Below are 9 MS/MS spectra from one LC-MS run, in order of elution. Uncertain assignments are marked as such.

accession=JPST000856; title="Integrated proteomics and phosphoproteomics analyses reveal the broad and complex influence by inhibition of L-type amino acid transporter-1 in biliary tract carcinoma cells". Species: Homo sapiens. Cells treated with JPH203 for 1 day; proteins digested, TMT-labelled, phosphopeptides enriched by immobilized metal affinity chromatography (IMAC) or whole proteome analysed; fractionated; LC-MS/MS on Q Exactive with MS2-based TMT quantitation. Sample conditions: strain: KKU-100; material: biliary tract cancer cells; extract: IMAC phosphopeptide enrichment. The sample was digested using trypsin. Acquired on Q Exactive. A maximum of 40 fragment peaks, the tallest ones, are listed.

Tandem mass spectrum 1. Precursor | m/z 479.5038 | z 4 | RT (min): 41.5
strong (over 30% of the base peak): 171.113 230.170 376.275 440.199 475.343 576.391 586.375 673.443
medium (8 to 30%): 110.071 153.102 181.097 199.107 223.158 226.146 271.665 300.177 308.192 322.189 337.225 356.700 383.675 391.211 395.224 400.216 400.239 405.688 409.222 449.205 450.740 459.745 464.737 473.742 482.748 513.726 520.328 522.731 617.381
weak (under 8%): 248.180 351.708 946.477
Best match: (+229.16)-RSS(+79.97)TSSEPTPTVK(+229.16), 65%; (+229.16)-RS(+79.97)STSSEPTPTVK(+229.16), 25%; (+229.16)-RSST(+79.97)SSEPTPTVK(+229.16), 5%
The peaks do not settle the modification site.
Fragment assignments for the first candidate:
376.275: y1
475.343: y2
576.391: y3
230.170: whole tag
673.443: y4
171.113: internal-PT-CO
473.742: b7-H3PO4++
271.665: b3-H3PO4++
513.726: b7-H2O++
322.189: b4-H3PO4++
181.097: internal-PT-H2O
199.107: internal-PT
405.688: b5-H2O++
449.205: b6-H2O++
409.222: b6-H3PO4++
522.731: b7++
337.225: y4++
946.477: b7-H3PO4

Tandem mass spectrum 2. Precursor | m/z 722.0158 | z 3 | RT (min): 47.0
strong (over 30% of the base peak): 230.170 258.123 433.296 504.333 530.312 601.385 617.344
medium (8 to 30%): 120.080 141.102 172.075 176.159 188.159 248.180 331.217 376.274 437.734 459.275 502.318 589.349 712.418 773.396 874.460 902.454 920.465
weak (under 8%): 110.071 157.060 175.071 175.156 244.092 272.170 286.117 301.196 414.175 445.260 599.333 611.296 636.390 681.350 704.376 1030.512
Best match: (+229.16)-TQASSS(+79.97)FQDSSQPAGK(+229.16), 80%; (+229.16)-TQASSSFQDS(+79.97)SQPAGK(+229.16), 10%; (+229.16)-TQASSSFQDSS(+79.97)QPAGK(+229.16), 5%
The peaks do not settle the modification site.
Fragment assignments for the first candidate:
601.385: y4
230.170: whole tag
617.344: b4
433.296: y2
530.312: b3
504.333: y3
459.275: b2
376.274: y1
773.396: b6-H3PO4
120.080: imm F
331.217: b1
502.318: a3
589.349: a4
920.465: b7-H3PO4
712.418: y5-NH3
244.092: internal-QD
175.071: internal-SS
704.376: b5
599.333: b4-H2O
301.196: y4++
157.060: internal-SS-H2O

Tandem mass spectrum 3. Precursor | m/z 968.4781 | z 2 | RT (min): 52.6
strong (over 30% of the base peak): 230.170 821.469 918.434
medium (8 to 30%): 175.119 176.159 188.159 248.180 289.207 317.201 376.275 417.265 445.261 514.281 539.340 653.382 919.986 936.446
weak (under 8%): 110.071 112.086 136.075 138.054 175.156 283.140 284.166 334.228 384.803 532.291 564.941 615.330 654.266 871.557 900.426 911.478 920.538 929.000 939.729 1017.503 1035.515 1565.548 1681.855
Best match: (+229.16)-SQST(+79.97)TSDVPANYK(+229.16), 45%; (+229.16)-SQSTTS(+79.97)DVPANYK(+229.16), 30%; (+229.16)-SQSTT(+79.97)SDVPANYK(+229.16), 20%; (+229.16)-SQS(+79.97)TTSDVPANYK(+229.16), 5%
The peaks do not settle the modification site.
Fragment assignments for the first candidate:
230.170: whole tag
918.434: b7-H3PO4
821.469: y5
376.275: y1
317.201: b1
514.281: b3-H2O
445.261: b2
539.340: y2
653.382: y3
417.265: a2
289.207: a1
283.140: internal-PAN
920.538: y6
615.330: b4-H3PO4
1017.503: b8-H3PO4
532.291: b3
136.075: imm Y

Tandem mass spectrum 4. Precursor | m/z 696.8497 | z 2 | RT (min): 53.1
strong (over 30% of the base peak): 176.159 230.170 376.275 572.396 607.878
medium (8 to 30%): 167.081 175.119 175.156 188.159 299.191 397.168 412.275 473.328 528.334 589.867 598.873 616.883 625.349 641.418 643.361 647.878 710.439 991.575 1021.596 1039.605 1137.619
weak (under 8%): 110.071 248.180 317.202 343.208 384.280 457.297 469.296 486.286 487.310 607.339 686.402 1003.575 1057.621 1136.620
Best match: (+229.16)-S(+79.97)LGSS(+79.97)PVK(+229.16), 85%; (+229.16)-SLGS(+79.97)S(+79.97)PVK(+229.16), 5%; (+229.16)-S(+79.97)LGS(+79.97)SPVK(+229.16), 5%
The peaks do not settle the modification site.
Fragment assignments for the first candidate:
230.170: whole tag
376.275: y1
572.396: y3
412.275: b2-H3PO4
397.168: b1
641.418: y4-H3PO4
469.296: b3-H3PO4

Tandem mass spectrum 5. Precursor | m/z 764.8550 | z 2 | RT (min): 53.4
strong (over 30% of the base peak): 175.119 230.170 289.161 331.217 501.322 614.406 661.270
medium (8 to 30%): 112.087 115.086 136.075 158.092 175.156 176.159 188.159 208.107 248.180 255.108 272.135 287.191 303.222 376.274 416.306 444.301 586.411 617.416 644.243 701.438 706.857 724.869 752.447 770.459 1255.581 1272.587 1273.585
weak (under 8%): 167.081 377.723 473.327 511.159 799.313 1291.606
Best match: (+229.16)-TLGLSS(+79.97)PC(+57.02)DNR, 99%
Fragment assignments:
289.161: y2
230.170: whole tag
501.322: b3
661.270: y5
331.217: b1
614.406: b4
175.119: y1
272.135: y2-NH3
444.301: b2
586.411: a4
303.222: a1
770.459: b6-H3PO4
701.438: b5
644.243: y5-NH3
158.092: y1-NH3
112.087: imm R-NH3
416.306: a2
473.327: a3

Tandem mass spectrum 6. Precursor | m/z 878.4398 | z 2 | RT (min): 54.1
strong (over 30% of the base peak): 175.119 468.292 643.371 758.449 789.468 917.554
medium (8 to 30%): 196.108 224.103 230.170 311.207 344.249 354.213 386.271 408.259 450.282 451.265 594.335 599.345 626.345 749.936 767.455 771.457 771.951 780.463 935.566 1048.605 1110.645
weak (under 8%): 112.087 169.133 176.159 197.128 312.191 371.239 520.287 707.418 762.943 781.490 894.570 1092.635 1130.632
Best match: (+229.16)-RSTS(+79.97)PIIGS(+79.97)PPVR, 90%
Fragment assignments:
468.292: y4
643.371: b4-H3PO4
917.554: y9-H3PO4
175.119: y1
230.170: whole tag
386.271: b1
451.265: y4-NH3
594.335: y6-H3PO4
354.213: y3-NH3
450.282: y4-H2O
169.133: internal-PV-CO
371.239: y3
707.418: y7-H3PO4
197.128: internal-PV
112.087: imm R-NH3

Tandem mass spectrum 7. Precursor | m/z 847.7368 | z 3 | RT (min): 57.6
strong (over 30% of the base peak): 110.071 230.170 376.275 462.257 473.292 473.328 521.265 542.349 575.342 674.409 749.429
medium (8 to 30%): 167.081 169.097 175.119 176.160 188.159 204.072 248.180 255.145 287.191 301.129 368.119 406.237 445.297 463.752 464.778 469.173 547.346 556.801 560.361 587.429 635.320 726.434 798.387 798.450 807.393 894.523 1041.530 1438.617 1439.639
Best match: (+229.16)-TMIVHDDVESEPAM(+15.99)TPS(+79.97)K(+229.16), 85%; (+229.16)-TMIVHDDVESEPAM(+15.99)T(+79.97)PSK(+229.16), 15%
The peaks do not settle the modification site.
Fragment assignments for the first candidate:
230.170: whole tag
110.071: imm H
674.409: b4
521.265: b7++
575.342: b3
542.349: y3-H3PO4
462.257: b2
376.275: y1
463.752: b6++
445.297: y2-H3PO4
169.097: internal-PA
368.119: internal-HDD
547.346: a3
406.237: b5++
1041.530: b7
635.320: b9++

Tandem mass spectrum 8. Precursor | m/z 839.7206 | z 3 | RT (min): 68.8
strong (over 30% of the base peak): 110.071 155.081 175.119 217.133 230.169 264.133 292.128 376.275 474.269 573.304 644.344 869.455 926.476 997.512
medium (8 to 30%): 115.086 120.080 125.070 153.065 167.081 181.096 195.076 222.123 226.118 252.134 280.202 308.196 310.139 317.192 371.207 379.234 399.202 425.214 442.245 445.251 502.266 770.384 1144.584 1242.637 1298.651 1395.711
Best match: (+42.01)-ST(+79.97)PPLAASGM(+15.99)APGPFAGPQAQQAAR, 65%; (+42.01)-S(+79.97)TPPLAASGM(+15.99)APGPFAGPQAQQAAR, 15%; (+42.01)-STPPLAAS(+79.97)GM(+15.99)APGPFAGPQAQQAAR, 15%
The peaks do not settle the modification site.
Fragment assignments for the first candidate:
926.476: y9
869.455: y8
997.512: y10
573.304: y5
644.344: y6
175.119: y1
226.118: internal-APG
379.234: internal-PPLA
445.251: y4
1395.711: y14
252.134: internal-PGP
399.202: internal-PGPF
1298.651: y13
1144.584: y11
308.196: internal-PPL
120.080: imm F
425.214: internal-PQAQ
310.139: b3-H3PO4
317.192: y3

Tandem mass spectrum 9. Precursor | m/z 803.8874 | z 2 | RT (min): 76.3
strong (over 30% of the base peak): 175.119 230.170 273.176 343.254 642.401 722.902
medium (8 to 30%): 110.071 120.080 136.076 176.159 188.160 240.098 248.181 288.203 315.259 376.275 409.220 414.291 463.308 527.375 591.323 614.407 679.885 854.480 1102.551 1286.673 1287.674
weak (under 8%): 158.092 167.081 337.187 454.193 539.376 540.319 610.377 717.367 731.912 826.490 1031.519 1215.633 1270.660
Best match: (+229.16)-LALDM(+15.99)EIS(+79.97)AYR, 99%
Fragment assignments:
230.170: whole tag
642.401: b4
343.254: b1
175.119: y1
414.291: b2
315.259: a1
591.323: y5-H3PO4
136.076: imm Y
854.480: b6-CH4SO
527.375: b3
614.407: a4
409.220: y3
158.092: y1-NH3